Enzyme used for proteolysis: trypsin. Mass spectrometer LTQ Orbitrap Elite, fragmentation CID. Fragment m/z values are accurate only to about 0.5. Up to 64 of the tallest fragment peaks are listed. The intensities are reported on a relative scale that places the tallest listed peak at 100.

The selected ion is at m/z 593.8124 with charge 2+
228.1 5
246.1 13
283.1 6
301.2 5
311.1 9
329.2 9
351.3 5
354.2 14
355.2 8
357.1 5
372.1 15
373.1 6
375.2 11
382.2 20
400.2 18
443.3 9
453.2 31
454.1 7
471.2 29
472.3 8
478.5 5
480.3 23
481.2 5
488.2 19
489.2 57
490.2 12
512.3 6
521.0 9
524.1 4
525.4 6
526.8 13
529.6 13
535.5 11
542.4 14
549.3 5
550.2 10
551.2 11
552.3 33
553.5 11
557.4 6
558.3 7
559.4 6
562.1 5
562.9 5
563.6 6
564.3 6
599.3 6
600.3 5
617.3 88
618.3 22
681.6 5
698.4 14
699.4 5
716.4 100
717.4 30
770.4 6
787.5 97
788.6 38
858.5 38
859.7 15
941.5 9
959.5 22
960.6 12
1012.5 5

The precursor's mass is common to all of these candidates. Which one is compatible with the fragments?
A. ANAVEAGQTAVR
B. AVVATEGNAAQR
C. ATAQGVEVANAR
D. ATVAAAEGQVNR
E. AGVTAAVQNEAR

Choice E, AGVTAAVQNEAR. Matching b and y ions: 3 for A, 4 for B, 6 for C, 3 for D and 18 for E.

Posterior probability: 99%
Peaks accounted for:
m/z 246.1: y(2)
m/z 301.2: a(4)
m/z 311.1: b(4)-H2O
m/z 329.2: b(4)
m/z 375.2: y(3)
m/z 382.2: b(5)-H2O
m/z 400.2: b(5)
m/z 443.3: a(6)
m/z 453.2: b(6)-H2O
m/z 454.1: b(6)-H2O iso1
m/z 471.2: b(6)
m/z 480.3: y(9)²⁺
m/z 489.2: y(4)
m/z 490.2: y(4) iso1
m/z 542.4: a(7)
m/z 552.3: b(7)-H2O
m/z 553.5: b(7)-H2O iso1
m/z 558.3: y(11)²⁺
m/z 599.3: y(5)-H2O
m/z 617.3: y(5)
m/z 618.3: y(5) iso1
m/z 698.4: b(8)
m/z 716.4: y(6)
m/z 717.4: y(6) iso1
m/z 770.4: y(7)-NH3
m/z 787.5: y(7)
m/z 788.6: y(7) iso1
m/z 858.5: y(8)
m/z 941.5: b(10)
m/z 959.5: y(9)
m/z 960.6: y(9) iso1
m/z 1012.5: b(11)